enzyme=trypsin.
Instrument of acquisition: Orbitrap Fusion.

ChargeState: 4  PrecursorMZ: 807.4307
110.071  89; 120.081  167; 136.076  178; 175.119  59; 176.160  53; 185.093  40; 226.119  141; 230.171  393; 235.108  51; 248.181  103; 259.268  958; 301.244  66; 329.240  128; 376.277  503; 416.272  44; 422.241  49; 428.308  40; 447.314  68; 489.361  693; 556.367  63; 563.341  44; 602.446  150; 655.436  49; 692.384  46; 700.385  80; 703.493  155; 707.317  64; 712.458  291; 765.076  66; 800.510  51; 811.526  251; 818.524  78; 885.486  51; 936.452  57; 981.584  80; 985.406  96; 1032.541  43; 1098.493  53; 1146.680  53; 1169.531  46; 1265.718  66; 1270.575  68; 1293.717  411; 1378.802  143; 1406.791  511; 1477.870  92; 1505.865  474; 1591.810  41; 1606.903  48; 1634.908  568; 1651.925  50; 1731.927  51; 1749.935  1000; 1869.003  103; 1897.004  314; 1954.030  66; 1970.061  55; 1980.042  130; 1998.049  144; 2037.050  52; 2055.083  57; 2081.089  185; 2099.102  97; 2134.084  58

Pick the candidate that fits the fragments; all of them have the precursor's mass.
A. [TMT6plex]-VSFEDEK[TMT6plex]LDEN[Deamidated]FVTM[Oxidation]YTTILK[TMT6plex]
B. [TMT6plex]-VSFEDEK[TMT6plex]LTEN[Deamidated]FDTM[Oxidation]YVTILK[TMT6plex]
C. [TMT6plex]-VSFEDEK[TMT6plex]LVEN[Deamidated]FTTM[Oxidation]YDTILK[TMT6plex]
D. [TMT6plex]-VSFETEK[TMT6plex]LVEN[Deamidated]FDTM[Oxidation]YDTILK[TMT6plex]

Best fit: C
Count the b and y ions that match: 11 for A, 11 for B, 19 for C and 12 for D.

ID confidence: 98%
Matched peaks:
1749.94 → b11
489.36 → y2
1634.91 → b10
1406.79 → b8
376.28 → y1
1505.87 → b9
1293.72 → b7
230.17 → cleaved tag
1897.00 → b12
2081.09 → b14-H2O
136.08 → Y immonium
120.08 → F immonium
703.49 → y4
602.45 → y3
1998.05 → b13
1378.80 → a8
1980.04 → b13-H2O
329.24 → b1
1869.00 → a12
2099.10 → b14
1477.87 → a9
981.58 → y6
818.52 → y5
1265.72 → a7
301.24 → a1
936.45 → b6
1970.06 → a13
1731.93 → b11-H2O
235.11 → int SF
800.51 → y5-H2O
1606.90 → a10
692.38 → b4
563.34 → b3
416.27 → b2